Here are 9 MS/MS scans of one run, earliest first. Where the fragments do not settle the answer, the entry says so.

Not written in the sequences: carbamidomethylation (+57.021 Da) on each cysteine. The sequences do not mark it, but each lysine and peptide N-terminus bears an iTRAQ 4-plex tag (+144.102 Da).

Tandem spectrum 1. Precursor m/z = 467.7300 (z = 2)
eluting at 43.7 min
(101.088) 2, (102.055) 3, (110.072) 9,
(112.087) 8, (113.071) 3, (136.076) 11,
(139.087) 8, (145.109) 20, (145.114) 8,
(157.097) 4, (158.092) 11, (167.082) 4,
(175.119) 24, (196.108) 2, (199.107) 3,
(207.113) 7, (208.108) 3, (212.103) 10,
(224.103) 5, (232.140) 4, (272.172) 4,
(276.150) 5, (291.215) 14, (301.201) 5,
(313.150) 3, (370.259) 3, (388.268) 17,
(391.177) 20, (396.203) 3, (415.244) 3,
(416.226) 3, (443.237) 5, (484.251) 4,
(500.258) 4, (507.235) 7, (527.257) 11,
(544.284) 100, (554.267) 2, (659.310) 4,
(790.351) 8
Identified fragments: 112.087 (R-NH3 immonium); 145.109 (cleaved tag); 158.092 (y1-NH3); 175.119 (y1); 212.103 (internal PN); 232.140 (y2); 276.150 (b1); 313.150 (internal PNT); 391.177 (b2); 527.257 (y5-NH3); 544.284 (y5); 659.310 (y6)
Best match: MDPNTGR
Posterior probability: 0.40
Alternatives: MDQPSGR (0.05)
More than one sequence is compatible with the scan.

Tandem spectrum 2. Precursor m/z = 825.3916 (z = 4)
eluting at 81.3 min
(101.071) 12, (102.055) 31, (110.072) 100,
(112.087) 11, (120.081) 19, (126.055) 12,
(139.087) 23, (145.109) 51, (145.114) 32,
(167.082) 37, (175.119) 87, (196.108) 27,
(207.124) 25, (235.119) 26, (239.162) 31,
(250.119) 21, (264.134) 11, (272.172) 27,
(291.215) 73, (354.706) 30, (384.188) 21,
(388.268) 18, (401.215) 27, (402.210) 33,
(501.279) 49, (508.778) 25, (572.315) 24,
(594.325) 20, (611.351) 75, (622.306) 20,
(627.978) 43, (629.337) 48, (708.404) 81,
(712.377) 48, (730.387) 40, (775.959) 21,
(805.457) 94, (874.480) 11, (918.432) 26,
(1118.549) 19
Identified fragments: none made
Best match: unknown

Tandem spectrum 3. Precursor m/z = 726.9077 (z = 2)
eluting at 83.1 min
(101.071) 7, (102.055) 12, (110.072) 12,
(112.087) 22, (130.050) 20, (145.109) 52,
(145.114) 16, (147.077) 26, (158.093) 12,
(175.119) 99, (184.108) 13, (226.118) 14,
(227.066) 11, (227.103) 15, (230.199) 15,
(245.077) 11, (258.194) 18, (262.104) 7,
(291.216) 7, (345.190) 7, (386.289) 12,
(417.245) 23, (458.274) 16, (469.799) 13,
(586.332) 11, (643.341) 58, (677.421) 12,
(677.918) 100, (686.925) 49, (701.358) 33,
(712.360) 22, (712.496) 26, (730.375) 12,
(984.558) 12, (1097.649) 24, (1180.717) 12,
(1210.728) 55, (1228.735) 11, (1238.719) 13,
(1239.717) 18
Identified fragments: 102.055 (E immonium); 110.072 (H immonium); 112.087 (R-NH3 immonium); 145.109 (cleaved tag); 158.093 (y1-NH3); 175.119 (y1); 417.245 (y3); 701.358 (b6)
Best match: TGNLGNVVHIER
Posterior probability: 0.40

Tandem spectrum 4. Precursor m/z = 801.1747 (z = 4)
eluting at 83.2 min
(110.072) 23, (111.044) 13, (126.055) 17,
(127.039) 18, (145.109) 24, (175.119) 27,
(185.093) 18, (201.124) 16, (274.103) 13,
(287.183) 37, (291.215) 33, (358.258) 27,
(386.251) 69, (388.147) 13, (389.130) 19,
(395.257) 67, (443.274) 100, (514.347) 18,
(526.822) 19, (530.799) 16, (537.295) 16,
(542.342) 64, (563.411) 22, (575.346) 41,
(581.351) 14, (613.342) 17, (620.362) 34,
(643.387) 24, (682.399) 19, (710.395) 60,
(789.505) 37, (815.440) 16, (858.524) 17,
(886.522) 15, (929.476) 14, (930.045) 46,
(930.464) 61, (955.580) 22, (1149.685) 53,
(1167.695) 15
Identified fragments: none made
Best match: no confident match

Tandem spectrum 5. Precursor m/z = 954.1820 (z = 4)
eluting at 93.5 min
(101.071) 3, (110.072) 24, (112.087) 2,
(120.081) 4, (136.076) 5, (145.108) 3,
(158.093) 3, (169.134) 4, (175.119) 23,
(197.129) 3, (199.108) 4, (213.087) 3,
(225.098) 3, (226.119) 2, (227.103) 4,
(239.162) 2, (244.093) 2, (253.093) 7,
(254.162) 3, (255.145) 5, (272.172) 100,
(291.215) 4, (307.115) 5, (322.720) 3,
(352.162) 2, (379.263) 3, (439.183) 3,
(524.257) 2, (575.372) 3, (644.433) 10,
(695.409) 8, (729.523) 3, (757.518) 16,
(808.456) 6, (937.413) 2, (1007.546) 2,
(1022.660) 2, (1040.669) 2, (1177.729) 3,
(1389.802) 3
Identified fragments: none made
Best match: no reliable match

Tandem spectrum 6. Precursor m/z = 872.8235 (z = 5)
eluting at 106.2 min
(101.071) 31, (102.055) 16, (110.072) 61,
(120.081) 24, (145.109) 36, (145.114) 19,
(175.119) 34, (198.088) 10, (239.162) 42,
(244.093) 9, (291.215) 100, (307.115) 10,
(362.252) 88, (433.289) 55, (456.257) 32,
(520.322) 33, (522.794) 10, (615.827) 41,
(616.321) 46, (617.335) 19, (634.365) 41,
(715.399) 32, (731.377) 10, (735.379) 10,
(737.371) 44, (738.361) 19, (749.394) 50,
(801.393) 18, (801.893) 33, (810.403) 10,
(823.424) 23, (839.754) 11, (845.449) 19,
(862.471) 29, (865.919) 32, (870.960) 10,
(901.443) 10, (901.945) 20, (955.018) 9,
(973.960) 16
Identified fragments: none made
Best match: not identified

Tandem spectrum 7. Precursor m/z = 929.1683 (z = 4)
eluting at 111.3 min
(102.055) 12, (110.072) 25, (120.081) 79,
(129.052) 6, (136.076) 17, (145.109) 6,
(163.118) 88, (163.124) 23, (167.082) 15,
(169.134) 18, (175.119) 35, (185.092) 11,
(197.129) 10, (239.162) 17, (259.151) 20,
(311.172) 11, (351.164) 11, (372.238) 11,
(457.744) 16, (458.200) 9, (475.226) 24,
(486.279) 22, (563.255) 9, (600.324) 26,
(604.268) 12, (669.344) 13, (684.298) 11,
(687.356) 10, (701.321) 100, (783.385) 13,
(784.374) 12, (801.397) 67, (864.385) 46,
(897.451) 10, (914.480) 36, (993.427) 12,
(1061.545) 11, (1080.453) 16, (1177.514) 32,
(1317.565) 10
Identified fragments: none made
Best match: not identified

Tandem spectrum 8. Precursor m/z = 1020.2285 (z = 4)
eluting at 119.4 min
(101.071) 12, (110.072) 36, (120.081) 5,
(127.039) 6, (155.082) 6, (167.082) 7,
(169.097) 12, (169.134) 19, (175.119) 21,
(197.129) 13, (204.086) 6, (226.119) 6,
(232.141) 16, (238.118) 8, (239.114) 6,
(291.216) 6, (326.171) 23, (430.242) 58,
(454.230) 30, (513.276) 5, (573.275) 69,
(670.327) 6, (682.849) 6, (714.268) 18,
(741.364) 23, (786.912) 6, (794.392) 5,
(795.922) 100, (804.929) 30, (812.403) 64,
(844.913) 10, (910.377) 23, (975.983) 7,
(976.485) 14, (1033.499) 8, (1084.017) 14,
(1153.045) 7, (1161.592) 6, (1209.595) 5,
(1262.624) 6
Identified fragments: none made
Best match: not identified

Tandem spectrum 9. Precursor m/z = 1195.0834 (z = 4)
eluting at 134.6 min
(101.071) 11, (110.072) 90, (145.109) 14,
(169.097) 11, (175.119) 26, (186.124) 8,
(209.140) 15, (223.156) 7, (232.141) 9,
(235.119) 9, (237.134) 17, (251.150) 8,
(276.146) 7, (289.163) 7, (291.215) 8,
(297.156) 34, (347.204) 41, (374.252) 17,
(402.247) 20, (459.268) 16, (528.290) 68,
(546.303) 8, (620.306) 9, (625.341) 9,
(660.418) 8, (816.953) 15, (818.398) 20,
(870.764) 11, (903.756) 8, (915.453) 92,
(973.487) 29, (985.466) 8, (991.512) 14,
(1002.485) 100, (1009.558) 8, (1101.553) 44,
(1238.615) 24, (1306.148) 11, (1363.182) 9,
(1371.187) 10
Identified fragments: none made
Best match: unidentified

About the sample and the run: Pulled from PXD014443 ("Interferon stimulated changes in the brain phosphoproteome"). The sample comes from Mus musculus. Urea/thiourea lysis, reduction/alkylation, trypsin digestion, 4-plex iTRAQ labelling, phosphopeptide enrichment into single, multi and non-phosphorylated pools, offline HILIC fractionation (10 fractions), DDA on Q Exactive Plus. For digestion, trypsin was used.